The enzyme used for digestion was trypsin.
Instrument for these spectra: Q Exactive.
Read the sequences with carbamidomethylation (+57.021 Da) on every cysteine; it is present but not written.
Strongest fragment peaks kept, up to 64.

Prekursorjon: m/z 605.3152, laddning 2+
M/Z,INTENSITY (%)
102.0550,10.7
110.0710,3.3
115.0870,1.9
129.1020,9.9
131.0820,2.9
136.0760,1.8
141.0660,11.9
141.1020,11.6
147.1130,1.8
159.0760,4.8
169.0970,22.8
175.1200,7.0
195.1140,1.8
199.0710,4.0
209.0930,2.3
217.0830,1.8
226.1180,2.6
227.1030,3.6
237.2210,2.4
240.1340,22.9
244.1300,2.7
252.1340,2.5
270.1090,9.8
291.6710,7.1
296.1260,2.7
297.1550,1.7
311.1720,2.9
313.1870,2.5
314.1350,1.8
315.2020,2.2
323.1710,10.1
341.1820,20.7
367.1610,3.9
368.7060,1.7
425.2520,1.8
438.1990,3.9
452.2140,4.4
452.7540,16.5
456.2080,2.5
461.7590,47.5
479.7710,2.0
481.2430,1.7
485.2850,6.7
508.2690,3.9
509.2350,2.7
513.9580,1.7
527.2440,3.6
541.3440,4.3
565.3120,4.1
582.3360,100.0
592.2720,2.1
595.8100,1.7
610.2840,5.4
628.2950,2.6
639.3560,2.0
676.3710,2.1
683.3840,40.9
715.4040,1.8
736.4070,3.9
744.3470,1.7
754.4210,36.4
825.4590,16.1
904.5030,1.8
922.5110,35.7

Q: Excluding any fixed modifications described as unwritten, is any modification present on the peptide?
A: Modifications to report: none.

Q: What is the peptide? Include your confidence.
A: ASEPAATPPAAAR
Estimated confidence: 0.99

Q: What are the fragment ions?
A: 175.12 (y1+); 485.29 (y5+); 582.34 (y6+); 291.67 (y6++); 683.38 (y7+); 754.42 (y8+); 825.46 (y9+); 922.51 (y10+); 461.76 (y10++); 159.08 (b2+); 456.21 (b5+); 527.24 (b6+); 628.30 (b7+); 565.31 (y6-NH3+); 736.41 (y8-H2O+); 368.71 (y8-H2O++); 904.50 (y10-H2O+); 452.75 (y10-H2O++); 141.07 (b2-H2O+); 270.11 (b3-H2O+); 367.16 (b4-H2O+); 438.20 (b5-H2O+); 509.24 (b6-H2O+); 610.28 (b7-H2O+); 131.08 (a2+); 141.10 (int(PA-CO)); 169.10 (int(PA)); 195.11 (int(PP)); 199.07 (int(SE-H2O)); 209.09 (int(EP-H2O)); 217.08 (int(SE)); 226.12 (int(AAT-H2O)); 227.10 (int(EP)); 240.13 (int(PAA)); 244.13 (int(AAT)); 296.13 (int(SEP-H2O)); 311.17 (int(PAAA)); 314.14 (int(SEP)); 341.18 (int(PAAT)); 102.06 (E immonium)